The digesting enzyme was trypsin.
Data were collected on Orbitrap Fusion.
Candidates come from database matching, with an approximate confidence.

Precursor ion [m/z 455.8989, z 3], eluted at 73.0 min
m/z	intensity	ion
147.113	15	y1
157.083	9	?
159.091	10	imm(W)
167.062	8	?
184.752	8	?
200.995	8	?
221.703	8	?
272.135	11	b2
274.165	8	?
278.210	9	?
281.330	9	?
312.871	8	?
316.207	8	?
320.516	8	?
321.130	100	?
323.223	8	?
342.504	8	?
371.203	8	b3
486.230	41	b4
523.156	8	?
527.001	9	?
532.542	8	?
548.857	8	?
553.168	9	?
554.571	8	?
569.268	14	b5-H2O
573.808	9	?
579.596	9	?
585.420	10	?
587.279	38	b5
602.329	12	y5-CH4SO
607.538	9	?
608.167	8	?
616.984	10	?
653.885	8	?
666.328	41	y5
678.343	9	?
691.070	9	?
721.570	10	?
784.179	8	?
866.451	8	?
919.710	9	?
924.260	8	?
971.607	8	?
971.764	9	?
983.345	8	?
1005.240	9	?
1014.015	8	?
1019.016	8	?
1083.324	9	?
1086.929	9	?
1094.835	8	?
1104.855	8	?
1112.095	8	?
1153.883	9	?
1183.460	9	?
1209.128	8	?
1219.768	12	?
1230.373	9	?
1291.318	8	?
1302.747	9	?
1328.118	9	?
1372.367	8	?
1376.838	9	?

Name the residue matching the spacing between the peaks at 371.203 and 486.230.
The residue mass of aspartate (D) is 115.027, which matches the gap of 115.027.

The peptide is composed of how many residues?
11 residues.

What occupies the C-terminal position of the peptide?
Lysine (K).

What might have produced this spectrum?
RDVDTLSM[Oxidation]WVK (99%)

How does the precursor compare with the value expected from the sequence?
The calculated m/z comes out at 455.8992, for an error of -0.7 ppm.

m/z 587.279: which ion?
m/z 587.279 is identified as b5, representing the first 5 residues (RDVDT), charge 1+.

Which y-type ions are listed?
y1 and y5.

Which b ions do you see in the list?
b2, b3, b4 and b5.